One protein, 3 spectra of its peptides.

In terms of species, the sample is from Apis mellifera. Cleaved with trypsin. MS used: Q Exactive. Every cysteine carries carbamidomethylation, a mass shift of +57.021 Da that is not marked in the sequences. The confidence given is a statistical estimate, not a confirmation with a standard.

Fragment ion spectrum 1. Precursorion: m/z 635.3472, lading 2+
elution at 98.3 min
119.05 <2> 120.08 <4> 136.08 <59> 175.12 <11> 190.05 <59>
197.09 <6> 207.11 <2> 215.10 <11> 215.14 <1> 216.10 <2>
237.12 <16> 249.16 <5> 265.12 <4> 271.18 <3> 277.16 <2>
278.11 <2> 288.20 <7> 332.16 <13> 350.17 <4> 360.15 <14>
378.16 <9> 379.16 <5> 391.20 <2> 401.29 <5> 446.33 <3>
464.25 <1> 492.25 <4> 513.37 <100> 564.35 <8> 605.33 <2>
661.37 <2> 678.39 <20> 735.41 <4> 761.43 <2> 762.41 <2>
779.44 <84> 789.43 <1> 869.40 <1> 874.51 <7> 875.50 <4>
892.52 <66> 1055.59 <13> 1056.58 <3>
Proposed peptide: [Acetyl]-ATYLTNYLLR, 99%
Ions assigned: immonium Y at 136.08, y1 at 175.12, b2-H2O at 197.09, b2 at 215.10, internal-LT at 215.14, internal-TN at 216.10, internal-TY-CO at 237.12, internal-YL-CO at 249.16, internal-TY at 265.12, y2-NH3 at 271.18, internal-YL at 277.16, internal-NY at 278.11, y2 at 288.20, a3 at 350.17, b3-H2O at 360.15, b3 at 378.16, internal-TNY at 379.16, internal-NYL at 391.20, y3 at 401.29, internal-YLTN at 492.25, y4 at 564.35, y5-NH3 at 661.37, y5 at 678.39, y6-H2O at 761.43, y6-NH3 at 762.41, y6 at 779.44, b7 at 869.40, y7-H2O at 874.51, y7-NH3 at 875.50, y7 at 892.52, y8 at 1055.59

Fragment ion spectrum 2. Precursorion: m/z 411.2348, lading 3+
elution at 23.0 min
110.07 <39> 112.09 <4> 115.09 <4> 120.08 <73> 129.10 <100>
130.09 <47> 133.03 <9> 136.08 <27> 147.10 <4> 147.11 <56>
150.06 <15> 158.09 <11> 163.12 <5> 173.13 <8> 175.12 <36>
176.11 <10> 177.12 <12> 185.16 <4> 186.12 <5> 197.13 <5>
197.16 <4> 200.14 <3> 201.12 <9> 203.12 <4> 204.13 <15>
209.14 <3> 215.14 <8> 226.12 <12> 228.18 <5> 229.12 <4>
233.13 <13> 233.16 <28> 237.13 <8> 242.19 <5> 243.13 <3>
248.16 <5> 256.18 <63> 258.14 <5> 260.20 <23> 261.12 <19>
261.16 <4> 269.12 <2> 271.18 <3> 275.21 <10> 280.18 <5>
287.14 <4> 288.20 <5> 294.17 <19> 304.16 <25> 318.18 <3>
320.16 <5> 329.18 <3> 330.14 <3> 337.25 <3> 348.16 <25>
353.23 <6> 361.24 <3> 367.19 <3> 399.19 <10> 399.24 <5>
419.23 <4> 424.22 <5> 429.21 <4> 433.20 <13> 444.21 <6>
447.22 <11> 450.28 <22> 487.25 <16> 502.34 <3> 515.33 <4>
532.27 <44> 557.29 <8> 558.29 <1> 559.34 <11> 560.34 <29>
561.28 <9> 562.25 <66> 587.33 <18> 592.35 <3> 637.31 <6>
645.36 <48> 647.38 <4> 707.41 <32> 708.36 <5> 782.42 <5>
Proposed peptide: RVPPHIVEER, 99%
Ions assigned: immonium H at 110.07, immonium R-NH3 at 112.09, b2-NH3²⁺ at 120.08, y1-NH3 at 158.09, y1 at 175.12, b3²⁺ at 177.12, a2 at 228.18, b2 at 256.18, y2-NH3 at 287.14, b5²⁺ at 294.17, y2 at 304.16, b3 at 353.23, y3 at 433.20, b4 at 450.28, y4 at 532.27, y5 at 645.36, y6 at 782.42

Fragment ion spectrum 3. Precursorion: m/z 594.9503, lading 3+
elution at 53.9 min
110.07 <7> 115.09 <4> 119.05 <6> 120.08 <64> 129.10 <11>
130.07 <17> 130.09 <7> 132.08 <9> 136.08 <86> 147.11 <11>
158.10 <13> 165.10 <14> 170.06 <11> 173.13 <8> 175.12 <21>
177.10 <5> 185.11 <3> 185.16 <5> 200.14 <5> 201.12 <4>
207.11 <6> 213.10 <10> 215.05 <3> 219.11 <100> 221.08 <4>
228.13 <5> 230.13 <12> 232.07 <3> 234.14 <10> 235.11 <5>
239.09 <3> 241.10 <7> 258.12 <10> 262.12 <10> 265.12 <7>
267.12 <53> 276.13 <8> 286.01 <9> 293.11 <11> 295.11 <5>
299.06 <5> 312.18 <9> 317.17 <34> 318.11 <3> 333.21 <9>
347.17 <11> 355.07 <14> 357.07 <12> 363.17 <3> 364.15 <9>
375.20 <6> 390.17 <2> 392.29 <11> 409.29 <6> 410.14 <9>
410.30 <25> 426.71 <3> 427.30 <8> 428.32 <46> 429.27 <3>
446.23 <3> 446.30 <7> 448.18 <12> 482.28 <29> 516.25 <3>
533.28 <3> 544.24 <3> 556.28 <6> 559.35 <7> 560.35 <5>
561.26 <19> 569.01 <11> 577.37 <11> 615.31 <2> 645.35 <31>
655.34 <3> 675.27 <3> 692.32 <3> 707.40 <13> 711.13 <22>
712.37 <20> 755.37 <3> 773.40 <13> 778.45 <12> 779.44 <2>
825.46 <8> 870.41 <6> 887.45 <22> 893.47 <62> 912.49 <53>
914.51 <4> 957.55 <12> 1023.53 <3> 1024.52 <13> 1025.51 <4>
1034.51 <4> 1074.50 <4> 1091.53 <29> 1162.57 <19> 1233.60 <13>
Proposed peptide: WAYEAAGFNQYGLHR, 99%
Ions assigned: immonium H at 110.07, immonium F at 120.08, immonium Y at 136.08, y1 at 175.12, a2 at 230.13, b2 at 258.12, internal-AGF at 276.13, y2 at 312.18, internal-AYE at 364.15, y4 at 482.28, y5 at 645.35, b6 at 692.32, y6 at 773.40, y7-NH3 at 870.41, y7 at 887.45, y8 at 1034.51, y9-NH3 at 1074.50, y9 at 1091.53, y10 at 1162.57, y11 at 1233.60
Looks chimeric with: YMDAFNLVSK [z=2] - y1 at 147.11, y2 at 234.14, b2 at 295.11, y3 at 333.21, b3 at 410.14, y4 at 446.30, y6 at 707.40, y7 at 778.45, y8 at 893.47

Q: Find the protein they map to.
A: Cytochrome b-c1 complex subunit 7 (551757, A0A7M7R9Q1).

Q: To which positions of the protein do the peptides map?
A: ATYLTNYLLR (2-11), WAYEAAGFNQYGLHR (19-33), RVPPHIVEER (49-58).

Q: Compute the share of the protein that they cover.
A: Coverage = 35/110 residues = 32%.